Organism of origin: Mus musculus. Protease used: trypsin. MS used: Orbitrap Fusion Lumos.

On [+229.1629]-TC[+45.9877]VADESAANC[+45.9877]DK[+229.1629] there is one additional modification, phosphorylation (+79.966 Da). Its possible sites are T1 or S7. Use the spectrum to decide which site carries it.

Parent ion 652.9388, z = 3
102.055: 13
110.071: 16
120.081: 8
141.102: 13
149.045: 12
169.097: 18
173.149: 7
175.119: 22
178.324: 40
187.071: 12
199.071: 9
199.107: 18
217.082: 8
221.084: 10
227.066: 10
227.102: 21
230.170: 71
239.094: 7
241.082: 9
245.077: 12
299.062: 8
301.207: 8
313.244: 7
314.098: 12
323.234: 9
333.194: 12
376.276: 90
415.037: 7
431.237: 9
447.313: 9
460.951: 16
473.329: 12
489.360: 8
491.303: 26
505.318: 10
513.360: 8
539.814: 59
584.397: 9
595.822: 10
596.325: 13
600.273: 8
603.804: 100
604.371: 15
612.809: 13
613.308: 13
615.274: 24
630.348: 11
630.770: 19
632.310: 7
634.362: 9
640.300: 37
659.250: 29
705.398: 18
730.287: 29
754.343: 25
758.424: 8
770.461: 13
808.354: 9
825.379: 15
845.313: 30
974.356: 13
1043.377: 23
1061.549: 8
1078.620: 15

The fragment evidence, b3 at 659.250, b5 at 845.313 and b6 at 974.356, agrees with T1 but not with S7. [+229.1629]-T[+79.9663]C[+45.9877]VADESAANC[+45.9877]DK[+229.1629], modified at T1.

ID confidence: 99%
Peaks accounted for:
imm(E): 102.06
cleaved tag: 230.17
y1: 376.28
y2: 491.30
b4-H3PO4: 632.31
y3: 640.30
b3: 659.25
b4: 730.29
y4: 754.34
y5-NH3: 808.35
y5: 825.38
b5: 845.31
b6: 974.36
b7-H2O: 1043.38